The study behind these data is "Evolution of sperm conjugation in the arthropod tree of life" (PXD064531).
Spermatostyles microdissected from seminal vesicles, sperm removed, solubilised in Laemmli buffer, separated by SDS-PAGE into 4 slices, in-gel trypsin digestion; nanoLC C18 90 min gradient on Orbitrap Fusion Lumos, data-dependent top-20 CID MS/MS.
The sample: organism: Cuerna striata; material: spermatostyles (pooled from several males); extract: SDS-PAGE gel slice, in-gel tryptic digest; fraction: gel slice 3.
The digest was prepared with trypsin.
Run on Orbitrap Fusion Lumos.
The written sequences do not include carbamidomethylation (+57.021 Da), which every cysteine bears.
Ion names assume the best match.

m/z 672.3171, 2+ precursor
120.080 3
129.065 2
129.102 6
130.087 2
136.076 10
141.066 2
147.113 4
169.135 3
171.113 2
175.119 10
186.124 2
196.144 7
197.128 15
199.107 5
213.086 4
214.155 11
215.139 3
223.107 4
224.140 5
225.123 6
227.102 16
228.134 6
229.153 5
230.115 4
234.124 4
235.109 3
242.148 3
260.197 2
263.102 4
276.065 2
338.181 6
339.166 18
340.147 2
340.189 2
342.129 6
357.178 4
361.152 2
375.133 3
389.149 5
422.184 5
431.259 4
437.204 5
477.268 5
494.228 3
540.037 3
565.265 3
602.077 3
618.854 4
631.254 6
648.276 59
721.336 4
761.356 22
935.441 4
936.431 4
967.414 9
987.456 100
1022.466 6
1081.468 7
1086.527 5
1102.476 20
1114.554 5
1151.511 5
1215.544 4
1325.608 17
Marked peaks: 175.12 y1 | 422.18 y3 | 648.28 y5 | 761.36 y6 | 987.46 y8 | 494.23 y8++ | 1102.48 y9 | 1215.54 y10 | 242.15 b2 | 357.18 b3 | 631.25 y5-NH3 | 224.14 b2-H2O | 225.12 b2-NH3 | 339.17 b3-H2O | 340.15 b3-NH3 | 437.20 b4-NH3 | 565.27 b5-H2O | 1151.51 b10-H2O | 214.16 a2 | 199.11 int(PE-CO) | 213.09 int(DP) | 227.10 int(PE) | 342.13 int(DPE)
Sequence: QLDPELPESCR
Confidence: 99%
Could also be: none
PTMs: only the fixed ones
Formula: C55H90N16O21S
Share of listed intensity explained: 62%
Backbone bonds with an ion: 7 of 10
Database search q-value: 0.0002
Source protein: NADH dehydrogenase [ubiquinone] 1 alpha subcomplex subunit 10, mitochondrial (g.27395, A0A1B6FVR3)
Residues the ladder does not order: P4-E5, P7-E8, S9-C10